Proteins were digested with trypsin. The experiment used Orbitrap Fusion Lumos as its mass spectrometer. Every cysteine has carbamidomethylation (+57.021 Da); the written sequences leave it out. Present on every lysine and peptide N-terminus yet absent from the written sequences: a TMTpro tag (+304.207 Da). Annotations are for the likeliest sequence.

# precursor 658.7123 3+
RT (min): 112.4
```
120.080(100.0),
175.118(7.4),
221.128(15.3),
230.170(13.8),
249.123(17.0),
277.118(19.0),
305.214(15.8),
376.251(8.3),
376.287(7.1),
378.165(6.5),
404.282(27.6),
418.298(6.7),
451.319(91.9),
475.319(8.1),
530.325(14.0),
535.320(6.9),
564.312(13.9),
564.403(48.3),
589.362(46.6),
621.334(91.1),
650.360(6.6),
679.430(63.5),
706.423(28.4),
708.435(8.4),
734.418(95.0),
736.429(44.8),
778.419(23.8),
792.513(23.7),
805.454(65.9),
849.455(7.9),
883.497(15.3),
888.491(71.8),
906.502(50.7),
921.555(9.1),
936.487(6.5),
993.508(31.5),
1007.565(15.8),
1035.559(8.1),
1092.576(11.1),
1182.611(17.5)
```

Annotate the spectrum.
120.080: Imm-F
221.128: internal-TF-CO
249.123: internal-TF
277.118: internal-FE
305.214: whole tag
376.287: a1
378.165: internal-TFE
404.282: b1
451.319: y1
564.312: b2
564.403: y2
621.334: b3
679.430: y3
706.423: a4
734.418: b4
792.513: y4
805.454: b5
888.491: b6-H2O
906.502: b6
921.555: y5
1035.559: b7-H2O
1182.611: b8

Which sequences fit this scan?
VCGLATFEIDLK
Reliability: secure